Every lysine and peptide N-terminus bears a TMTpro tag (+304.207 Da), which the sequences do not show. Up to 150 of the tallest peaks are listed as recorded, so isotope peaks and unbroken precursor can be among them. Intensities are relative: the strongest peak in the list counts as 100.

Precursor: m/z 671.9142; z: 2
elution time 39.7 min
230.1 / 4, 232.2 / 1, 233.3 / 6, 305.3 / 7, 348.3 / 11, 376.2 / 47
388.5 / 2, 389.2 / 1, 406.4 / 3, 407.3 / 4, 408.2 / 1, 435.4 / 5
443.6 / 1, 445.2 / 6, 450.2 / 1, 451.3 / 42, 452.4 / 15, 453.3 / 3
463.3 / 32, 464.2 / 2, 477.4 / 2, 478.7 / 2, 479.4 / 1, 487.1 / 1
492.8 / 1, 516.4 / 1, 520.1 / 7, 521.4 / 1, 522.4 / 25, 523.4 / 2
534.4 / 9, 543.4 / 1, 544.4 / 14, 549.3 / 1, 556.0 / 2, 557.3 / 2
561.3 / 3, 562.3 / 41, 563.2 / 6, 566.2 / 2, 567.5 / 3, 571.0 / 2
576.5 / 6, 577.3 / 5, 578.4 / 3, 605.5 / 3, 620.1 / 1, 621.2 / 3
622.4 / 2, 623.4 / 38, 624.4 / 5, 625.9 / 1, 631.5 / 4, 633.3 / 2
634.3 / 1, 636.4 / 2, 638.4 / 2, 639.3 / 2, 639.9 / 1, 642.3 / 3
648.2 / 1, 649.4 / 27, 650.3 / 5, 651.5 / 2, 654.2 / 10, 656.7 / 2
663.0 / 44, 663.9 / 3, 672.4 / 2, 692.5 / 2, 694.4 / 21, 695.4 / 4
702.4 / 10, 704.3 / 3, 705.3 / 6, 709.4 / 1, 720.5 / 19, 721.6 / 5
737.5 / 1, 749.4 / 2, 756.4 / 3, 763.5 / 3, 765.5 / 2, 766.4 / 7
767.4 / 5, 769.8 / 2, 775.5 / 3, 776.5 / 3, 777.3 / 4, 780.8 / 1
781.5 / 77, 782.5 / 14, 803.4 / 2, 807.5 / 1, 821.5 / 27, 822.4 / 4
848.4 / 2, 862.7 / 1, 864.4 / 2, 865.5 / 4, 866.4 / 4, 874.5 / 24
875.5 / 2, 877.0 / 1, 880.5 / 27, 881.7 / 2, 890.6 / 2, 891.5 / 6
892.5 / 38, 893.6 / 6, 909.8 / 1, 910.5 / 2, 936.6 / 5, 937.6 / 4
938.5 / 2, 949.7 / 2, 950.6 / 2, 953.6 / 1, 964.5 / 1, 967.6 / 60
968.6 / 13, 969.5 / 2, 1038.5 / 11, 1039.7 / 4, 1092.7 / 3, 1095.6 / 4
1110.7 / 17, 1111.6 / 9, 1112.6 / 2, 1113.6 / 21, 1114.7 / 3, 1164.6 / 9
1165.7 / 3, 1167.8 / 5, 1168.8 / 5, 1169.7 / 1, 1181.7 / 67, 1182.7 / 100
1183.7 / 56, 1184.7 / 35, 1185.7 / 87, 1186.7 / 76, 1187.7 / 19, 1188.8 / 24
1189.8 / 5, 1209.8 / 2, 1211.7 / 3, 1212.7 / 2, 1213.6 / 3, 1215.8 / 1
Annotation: 451.3 [y1 +K]; 522.4 [y2 +A]; 623.4 [y3 +T]; 694.4 [y4 +A]; 781.5 [y5 +S]; 880.5 [y6 +V]; 967.6 [y7 +S]; 376.2 [b1 +A]; 463.3 [b2 +S]; 562.3 [b3 +V]; 649.4 [b4 +S]; 720.5 [b5 +A]; 821.5 [b6 +T]; 892.5 [b7 +A]; 763.5 [y5-H2O]; 445.2 [b2-H2O]; 544.4 [b3-H2O]; 702.4 [b5-H2O]; 803.4 [b6-H2O]; 874.5 [b7-H2O]; 348.3 [a1]; 534.4 [a3]; 663.0 [parent-H2O++]; 452.4 [y1 13C]; 464.2 [b2 13C]; 523.4 [y2 13C]; 563.2 [b3 13C]; 624.4 [y3 13C]; 650.3 [b4 13C]; 695.4 [y4 13C]; 721.6 [b5 13C]; 782.5 [y5 13C]; 822.4 [b6 13C]; 875.5 [b7-H2O 13C]; 881.7 [y6 13C]; 893.6 [b7 13C]; 968.6 [y7 13C]
Peptide candidates:
  ASVSATAK | 99%
Mods: only the fixed ones
Monoisotopic mass: 1341.8113 Da
Intensity explained: 48%
Cleavages seen: 7 of 7
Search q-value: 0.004
Neutral mass: 1341.814 Da
Residues the ladder does not order: none

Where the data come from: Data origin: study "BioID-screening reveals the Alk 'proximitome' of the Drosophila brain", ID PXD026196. Taxonomy: Drosophila melanogaster. Conditions of this sample: material: larval brain; extract: streptavidin pull-down of biotinylated proteins. Digestion of the proteins employed trypsin. Acquired on Orbitrap Fusion Lumos with CID. Fragment masses are of low resolution, good to about 0.5 m/z.